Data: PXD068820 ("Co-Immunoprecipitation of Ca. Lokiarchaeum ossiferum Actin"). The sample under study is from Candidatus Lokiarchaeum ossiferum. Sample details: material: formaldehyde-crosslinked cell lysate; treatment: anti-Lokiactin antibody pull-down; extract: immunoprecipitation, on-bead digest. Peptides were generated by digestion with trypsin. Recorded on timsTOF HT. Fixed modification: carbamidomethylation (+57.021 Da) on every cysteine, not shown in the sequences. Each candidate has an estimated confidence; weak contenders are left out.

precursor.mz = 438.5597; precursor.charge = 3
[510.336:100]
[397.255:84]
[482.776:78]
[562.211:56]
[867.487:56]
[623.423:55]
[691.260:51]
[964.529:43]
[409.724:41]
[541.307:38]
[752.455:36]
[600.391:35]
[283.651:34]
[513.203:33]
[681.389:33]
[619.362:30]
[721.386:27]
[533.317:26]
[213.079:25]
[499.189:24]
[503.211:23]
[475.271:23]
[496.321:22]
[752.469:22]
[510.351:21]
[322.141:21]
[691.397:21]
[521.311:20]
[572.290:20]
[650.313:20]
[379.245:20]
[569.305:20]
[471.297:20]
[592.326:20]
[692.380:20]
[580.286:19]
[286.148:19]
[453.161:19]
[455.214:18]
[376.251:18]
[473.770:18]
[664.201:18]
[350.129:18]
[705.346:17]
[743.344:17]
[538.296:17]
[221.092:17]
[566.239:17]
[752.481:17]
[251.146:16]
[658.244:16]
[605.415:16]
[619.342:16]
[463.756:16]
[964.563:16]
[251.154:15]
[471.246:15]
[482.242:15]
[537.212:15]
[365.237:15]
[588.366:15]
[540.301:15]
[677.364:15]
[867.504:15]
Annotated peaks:
397.255: y3
510.336: y4
623.423: y5
752.469: y6
867.487: y7
964.563: y8
482.776: y8 2+
221.092: b2
350.129: b3
562.211: b5
691.260: b6
379.245: y3-H2O
473.770: y8-H2O 2+
538.296: y9-H2O 2+
322.141: a3
455.214: int(PDEL)
471.246: int(DELI)
Suggested sequence: YGEPDELILHK 99%
PTMs: none
Precursor mass error: -6.9 ppm
Backbone bonds with an ion: 7 of 10
Protein: Transcription initiation factor IIB (NEF87_001884, A0ABY6HT01)
Residues: 27-37
Order not fixed by the main ion series: Y1-G2, L9-K11